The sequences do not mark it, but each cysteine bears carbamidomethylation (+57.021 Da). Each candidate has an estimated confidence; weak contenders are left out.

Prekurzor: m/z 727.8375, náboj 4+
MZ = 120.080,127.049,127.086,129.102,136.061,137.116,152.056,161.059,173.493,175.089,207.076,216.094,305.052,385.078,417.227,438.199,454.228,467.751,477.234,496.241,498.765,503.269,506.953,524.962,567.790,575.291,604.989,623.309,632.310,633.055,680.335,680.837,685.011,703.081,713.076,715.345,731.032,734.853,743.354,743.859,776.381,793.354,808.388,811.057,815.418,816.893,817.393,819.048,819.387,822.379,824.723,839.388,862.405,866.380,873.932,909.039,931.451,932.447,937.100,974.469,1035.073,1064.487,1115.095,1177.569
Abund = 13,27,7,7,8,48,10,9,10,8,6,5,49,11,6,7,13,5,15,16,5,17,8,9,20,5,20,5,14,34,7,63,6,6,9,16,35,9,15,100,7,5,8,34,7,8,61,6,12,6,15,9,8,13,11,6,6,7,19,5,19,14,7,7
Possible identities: no reliable match
Neutral mass: 2907.321 Da

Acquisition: The sample derives from Homo sapiens. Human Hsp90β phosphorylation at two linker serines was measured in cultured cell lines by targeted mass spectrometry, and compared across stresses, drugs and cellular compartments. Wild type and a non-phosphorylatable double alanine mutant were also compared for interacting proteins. The instrument was Orbitrap Fusion.